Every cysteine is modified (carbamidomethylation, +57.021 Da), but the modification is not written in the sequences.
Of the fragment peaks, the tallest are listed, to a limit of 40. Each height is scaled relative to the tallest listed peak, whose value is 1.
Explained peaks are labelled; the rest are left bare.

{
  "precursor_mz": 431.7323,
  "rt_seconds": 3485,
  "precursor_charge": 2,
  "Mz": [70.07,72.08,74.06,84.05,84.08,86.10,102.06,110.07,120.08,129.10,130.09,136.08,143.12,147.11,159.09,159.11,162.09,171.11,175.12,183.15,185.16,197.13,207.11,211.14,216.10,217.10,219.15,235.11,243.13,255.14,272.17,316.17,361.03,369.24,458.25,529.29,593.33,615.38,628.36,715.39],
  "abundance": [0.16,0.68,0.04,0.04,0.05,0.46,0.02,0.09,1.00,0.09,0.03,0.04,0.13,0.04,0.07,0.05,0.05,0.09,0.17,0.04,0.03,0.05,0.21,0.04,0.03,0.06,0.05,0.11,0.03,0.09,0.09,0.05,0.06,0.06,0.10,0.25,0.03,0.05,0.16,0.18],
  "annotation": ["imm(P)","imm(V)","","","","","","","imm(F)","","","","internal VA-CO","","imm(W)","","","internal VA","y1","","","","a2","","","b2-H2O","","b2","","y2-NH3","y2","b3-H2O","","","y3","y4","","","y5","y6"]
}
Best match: FSVAWPR, 99%
PTMs: none | Elemental formula: C42H59N11O9 | Precursor error: +0.4 ppm | Matched intensity: 71% | Bonds covered: 6 of 6 | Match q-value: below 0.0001

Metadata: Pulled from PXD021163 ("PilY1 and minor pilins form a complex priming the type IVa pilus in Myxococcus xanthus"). The sample comes from Myxococcus xanthus DK 1622. Sample conditions: strain: DK1622 derivative. Proteins were subjected to digestion with trypsin. The mass spectrometer used for acquisition was Q Exactive.